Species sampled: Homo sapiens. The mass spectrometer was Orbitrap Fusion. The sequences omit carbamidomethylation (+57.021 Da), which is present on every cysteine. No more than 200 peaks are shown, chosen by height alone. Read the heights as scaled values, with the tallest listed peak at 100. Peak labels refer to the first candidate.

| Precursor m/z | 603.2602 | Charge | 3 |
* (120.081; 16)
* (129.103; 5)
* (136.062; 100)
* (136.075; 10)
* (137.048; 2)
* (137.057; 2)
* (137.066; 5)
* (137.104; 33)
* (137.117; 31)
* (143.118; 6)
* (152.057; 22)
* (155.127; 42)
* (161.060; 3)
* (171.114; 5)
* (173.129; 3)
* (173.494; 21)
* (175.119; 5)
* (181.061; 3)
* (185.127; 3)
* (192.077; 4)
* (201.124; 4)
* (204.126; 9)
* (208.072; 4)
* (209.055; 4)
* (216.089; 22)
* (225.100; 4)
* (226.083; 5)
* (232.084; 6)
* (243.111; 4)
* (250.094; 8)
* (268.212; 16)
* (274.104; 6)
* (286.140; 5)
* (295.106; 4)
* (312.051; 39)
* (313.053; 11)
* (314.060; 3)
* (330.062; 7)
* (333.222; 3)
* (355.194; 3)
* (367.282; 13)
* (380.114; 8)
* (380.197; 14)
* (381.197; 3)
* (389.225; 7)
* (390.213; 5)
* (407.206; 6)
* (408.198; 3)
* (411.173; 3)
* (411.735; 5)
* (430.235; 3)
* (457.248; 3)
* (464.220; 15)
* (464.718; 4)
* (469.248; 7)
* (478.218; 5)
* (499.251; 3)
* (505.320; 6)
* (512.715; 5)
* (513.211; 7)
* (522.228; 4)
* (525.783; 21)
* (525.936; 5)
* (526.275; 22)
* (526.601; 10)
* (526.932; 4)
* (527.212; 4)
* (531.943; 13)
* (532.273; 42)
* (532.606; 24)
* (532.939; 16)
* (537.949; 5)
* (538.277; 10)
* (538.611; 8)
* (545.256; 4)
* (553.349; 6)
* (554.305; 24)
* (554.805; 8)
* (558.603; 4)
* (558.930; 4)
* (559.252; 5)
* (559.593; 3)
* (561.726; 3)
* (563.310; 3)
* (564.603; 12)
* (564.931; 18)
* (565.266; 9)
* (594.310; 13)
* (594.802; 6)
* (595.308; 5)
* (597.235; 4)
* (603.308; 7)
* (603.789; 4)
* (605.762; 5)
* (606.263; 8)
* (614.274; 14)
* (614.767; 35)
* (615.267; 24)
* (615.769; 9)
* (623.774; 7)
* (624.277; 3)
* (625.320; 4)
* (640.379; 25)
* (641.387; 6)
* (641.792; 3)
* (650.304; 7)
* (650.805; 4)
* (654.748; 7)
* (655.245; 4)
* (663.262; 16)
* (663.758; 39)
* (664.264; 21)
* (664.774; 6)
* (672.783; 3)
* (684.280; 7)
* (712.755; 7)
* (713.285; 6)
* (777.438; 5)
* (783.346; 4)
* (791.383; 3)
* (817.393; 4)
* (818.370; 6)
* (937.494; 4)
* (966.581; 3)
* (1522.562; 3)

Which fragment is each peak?
155.127 y1 +K(+8), 268.212 y2 +L, 367.282 y3 +V, 553.349 y5 +AD, 640.379 y6 +S, 777.438 y7 +H, 389.225 y7 2+, 783.346 y13 2+, 243.111 b2 +QN, 137.117 y1-H2O, 525.783 y10-H3PO4 2+, 594.310 y11-H3PO4 2+, 791.383 y14-H3PO4 2+, 225.100 b2-H2O, 226.083 b2-NH3, 614.767 b11-H3PO4 2+, 654.748 b11-H2O 2+, 712.755 b12-NH3 2+, 1522.562 b13-H2O, 274.104 internal SAD, 286.140 internal ADV, 120.081 immonium F, 594.802 y11-H3PO4 2+ 13C, 595.308 y11-H3PO4 2+ 13C2, 615.267 b11-H3PO4 2+ 13C, 615.769 b11-H3PO4 2+ 13C2, 641.387 y6 13C, 655.245 b11-H2O 2+ 13C

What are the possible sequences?
QNS(ph)LHGS(ph)FHSADVLK(+8)
Chance of being right: 0.99

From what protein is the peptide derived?
BMP-2-inducible protein kinase (BMP2K, Q9NSY1), residues 1105 to 1119.

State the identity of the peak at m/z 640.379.
Peak m/z 640.379 -> y6: the last 6 residues (SADVLK), charge 1+.